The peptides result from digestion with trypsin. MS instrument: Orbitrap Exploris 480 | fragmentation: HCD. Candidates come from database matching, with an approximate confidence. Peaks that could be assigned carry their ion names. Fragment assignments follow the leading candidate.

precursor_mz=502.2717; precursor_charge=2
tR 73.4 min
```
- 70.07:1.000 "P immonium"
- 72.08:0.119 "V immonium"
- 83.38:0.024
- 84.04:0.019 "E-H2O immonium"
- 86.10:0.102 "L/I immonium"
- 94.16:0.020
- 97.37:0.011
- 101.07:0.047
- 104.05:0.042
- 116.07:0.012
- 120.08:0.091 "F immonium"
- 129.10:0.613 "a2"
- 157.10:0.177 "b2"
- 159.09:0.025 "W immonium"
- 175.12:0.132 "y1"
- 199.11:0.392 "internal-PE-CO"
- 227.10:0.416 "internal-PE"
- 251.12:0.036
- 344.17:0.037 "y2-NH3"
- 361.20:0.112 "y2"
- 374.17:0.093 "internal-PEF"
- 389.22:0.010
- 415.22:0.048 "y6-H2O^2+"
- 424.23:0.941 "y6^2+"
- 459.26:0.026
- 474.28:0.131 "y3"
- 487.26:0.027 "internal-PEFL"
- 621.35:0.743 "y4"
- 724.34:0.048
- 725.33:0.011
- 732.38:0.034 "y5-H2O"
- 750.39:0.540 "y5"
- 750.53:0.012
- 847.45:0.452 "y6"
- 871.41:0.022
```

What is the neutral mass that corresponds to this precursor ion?
Computed: 1002.529 Da. Method: (m/z − 1.00728) × 2.

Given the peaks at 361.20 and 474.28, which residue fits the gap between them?
The spacing of 113.08 matches leucine or isoleucine (L/I), whose residue mass is 113.08.

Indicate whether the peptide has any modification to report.
No reportable modification.

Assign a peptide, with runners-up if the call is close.
GVPEFLWR
Reliability: almost certain

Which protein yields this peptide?
Vitamin B12-dependent ribonucleotide reductase (Pden_1384, A1B1U1), residues 76 to 83.

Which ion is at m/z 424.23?
The signal at m/z 424.23 is annotated y6^2+: the last 6 residues (PEFLWR), charge 2+.

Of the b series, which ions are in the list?
b2.